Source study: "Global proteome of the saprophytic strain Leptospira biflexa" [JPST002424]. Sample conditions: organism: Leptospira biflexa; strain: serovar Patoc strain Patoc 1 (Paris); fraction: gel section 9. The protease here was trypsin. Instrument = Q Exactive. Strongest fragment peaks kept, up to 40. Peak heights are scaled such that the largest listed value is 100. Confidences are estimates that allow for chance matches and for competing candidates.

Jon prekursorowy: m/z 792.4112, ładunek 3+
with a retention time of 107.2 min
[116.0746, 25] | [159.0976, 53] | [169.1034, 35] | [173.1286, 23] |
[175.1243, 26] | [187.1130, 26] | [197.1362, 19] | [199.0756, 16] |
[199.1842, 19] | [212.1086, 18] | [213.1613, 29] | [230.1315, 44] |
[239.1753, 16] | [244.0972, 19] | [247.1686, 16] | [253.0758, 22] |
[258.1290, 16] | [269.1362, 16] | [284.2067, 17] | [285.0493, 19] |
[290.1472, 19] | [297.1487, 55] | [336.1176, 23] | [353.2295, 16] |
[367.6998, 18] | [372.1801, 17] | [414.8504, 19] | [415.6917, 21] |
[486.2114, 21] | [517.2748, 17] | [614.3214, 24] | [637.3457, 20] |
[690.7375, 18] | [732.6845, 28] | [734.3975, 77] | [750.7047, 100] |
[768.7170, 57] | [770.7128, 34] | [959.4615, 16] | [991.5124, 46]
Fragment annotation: 175.1243 y_1+; 637.3457 y_5+; 734.3975 y_6+; 367.6998 y_6++; 991.5124 y_8+; 187.1130 b_2+; 614.3214 b_6+; 169.1034 b_2-H2O+; 244.0972 internal GEG; 284.2067 internal IVA; 159.0976 imm W
Ranking:
1) VSEIGQGEGEVSIVAWPGYIER (90%)
Chemical formula: C106H163N27O35
Error: +13.2 ppm
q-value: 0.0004